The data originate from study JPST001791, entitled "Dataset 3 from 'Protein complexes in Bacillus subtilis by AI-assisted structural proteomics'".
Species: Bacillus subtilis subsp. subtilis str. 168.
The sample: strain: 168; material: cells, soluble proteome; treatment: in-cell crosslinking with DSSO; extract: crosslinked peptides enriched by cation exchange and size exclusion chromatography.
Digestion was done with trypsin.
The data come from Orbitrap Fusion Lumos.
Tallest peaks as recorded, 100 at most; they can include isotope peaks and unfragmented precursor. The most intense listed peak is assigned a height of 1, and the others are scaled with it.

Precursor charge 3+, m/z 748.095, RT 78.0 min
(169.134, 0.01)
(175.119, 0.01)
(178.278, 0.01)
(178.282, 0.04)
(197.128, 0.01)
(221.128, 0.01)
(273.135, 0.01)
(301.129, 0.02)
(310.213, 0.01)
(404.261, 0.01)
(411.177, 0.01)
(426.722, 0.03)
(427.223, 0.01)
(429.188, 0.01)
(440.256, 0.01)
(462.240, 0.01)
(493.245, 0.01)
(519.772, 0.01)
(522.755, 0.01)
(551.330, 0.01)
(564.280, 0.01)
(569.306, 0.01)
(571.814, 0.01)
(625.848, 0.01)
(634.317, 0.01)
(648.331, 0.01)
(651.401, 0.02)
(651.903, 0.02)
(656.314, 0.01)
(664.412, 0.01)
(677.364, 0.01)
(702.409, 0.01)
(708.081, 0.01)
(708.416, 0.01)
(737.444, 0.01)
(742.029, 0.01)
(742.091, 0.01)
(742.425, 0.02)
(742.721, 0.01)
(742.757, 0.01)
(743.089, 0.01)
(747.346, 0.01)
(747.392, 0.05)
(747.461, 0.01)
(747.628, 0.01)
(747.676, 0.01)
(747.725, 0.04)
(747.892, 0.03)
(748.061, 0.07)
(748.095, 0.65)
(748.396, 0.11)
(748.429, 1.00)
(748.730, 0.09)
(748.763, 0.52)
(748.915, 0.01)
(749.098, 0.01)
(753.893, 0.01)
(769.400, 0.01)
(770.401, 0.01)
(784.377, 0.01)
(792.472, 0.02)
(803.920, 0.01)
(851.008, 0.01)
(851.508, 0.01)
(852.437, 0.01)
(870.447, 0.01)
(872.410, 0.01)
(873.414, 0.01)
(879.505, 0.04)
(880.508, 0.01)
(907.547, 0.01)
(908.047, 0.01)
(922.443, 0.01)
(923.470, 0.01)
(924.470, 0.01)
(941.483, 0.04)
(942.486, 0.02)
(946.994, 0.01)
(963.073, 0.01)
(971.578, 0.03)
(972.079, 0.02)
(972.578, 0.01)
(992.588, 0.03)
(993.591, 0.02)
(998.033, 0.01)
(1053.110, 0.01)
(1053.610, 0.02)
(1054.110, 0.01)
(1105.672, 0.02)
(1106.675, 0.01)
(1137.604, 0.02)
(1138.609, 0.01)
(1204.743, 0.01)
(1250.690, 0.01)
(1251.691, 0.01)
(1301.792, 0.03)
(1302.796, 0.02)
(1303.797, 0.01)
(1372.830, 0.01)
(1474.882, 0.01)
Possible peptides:
  HYQLNLTAPVLLSQLFTKR	0.99
PTMs: none
Molecular formula: C104H168N28O27
Matched intensity: 82%
Cleavages seen: 17 of 18
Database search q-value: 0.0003
From protein: Benzil reductase ((S)-benzoin forming) (yueD, O32099)
Protein positions: 101-119
What each peak is:
y1: 175.119
y3: 404.261
y4: 551.330
y5: 664.412
y6: 792.472
y7: 879.505
y7^2+: 440.256
y8: 992.588
y9: 1105.672
y10: 1204.743
y11: 1301.792
y11^2+: 651.401
y12: 1372.830
y13^2+: 737.444
y15^2+: 851.008
y16^2+: 907.547
y17^2+: 971.578
y18^2+: 1053.110
y18^3+: 702.409
b2: 301.129
b3: 429.188
b5: 656.314
b6: 769.400
b7: 870.447
b8: 941.483
b9^2+: 519.772
b10: 1137.604
b10^2+: 569.306
b11: 1250.690
b11^2+: 625.848
b3-H2O: 411.177
b7-H2O: 852.437
b7-H2O^2+: 426.722
b8-H2O: 923.470
b8-H2O^2+: 462.240
a2: 273.135
prec-H2O^3+: 742.091
prec^3+: 748.095
int(PV-CO): 169.134
int(PV): 197.128
int(PVL): 310.213
b7-H2O^2+ isotope: 427.223
y11^2+ isotope: 651.903
prec-H2O^3+ isotope: 742.425
prec-H2O^3+ 2nd isotope: 742.757
prec-H2O^3+ 3rd isotope: 743.089
prec^3+ isotope: 748.429
prec^3+ 2nd isotope: 748.763
prec^3+ 3rd isotope: 749.098
b6 isotope: 770.401
y15^2+ isotope: 851.508
y7 isotope: 880.508
y16^2+ isotope: 908.047
b8-H2O isotope: 924.470
b8 isotope: 942.486
y17^2+ isotope: 972.079
y17^2+ 2nd isotope: 972.578
y8 isotope: 993.591
y9 isotope: 1106.675
b10 isotope: 1138.609
b11 isotope: 1251.691
y11 isotope: 1302.796
y11 2nd isotope: 1303.797